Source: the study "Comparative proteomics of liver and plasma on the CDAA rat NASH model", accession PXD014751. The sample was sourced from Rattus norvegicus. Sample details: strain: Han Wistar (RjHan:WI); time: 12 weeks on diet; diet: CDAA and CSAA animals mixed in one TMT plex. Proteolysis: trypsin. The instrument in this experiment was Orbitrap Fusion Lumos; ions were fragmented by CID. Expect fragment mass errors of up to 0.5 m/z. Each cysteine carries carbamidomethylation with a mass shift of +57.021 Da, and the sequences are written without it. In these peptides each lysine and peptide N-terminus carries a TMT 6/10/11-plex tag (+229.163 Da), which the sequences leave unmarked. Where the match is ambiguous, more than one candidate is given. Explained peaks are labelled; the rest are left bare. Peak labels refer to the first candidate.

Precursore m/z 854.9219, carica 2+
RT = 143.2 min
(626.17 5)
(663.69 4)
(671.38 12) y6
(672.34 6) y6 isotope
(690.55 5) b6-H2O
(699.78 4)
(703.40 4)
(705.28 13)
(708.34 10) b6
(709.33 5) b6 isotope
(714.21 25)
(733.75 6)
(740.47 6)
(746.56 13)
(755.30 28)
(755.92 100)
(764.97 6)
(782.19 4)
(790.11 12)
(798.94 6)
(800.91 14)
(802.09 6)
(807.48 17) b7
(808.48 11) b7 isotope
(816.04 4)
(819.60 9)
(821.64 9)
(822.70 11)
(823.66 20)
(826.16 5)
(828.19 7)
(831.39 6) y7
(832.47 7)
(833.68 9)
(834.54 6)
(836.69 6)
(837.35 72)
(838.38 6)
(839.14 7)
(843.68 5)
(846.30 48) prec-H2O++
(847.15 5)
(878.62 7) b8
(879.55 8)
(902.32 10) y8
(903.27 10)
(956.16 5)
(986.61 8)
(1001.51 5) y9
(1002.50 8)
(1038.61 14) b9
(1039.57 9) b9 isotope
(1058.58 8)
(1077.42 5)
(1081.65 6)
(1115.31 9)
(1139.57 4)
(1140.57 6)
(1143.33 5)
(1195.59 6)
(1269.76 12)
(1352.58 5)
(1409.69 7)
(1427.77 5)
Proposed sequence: AGPPGVVACTEGTTY
Match confidence: 0.85
Precursor mass error: -2.8 ppm
Explained intensity: 23%
Cleavages seen: 4 of 14
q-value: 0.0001
Protein: Zinc finger and BTB domain containing 20 (Zbtb20, D4A1U1)
Protein positions: 720-734
Protein's organism: Rattus norvegicus
Residues the ladder does not order: A1-V6, T10-Y15